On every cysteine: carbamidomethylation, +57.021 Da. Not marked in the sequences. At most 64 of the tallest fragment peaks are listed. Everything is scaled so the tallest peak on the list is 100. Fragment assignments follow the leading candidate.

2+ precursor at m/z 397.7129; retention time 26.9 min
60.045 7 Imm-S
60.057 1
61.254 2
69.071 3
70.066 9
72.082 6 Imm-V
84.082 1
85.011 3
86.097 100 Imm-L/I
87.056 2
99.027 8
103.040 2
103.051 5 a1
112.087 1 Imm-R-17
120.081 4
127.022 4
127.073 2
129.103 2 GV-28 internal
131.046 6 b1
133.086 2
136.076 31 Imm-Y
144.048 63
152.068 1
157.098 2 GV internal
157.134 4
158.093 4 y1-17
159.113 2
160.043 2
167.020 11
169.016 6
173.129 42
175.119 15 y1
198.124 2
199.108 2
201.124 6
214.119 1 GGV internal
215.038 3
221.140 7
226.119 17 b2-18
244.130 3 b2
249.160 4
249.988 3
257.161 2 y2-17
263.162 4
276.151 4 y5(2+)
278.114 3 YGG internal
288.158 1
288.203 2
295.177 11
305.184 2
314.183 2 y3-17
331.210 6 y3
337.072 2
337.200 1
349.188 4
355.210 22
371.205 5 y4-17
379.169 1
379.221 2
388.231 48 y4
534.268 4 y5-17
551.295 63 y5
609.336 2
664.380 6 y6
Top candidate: [+43.0058]-SIYGGVR
Reliability: 90%
PTMs: carbamylation on the N-terminus; Molecular formula: C34H55N11O11; Precursor mass error: +3.8 ppm; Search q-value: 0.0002; Protein match: Putative Vitamin B12 transporter BtuB (NITINOP_2550, A0A0S4L0I7); Position in protein: 667-673; Organism: Candidatus Nitrospira; Precursor neutral mass: 793.411 Da; Residues whose order the peaks leave open: G5-V6

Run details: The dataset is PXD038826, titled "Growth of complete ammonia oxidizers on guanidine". Source organism: Candidatus Nitrospira inopinata. Peptides were produced with trypsin as the protease. Recorded with HCD fragmentation (instrument: Q Exactive HF).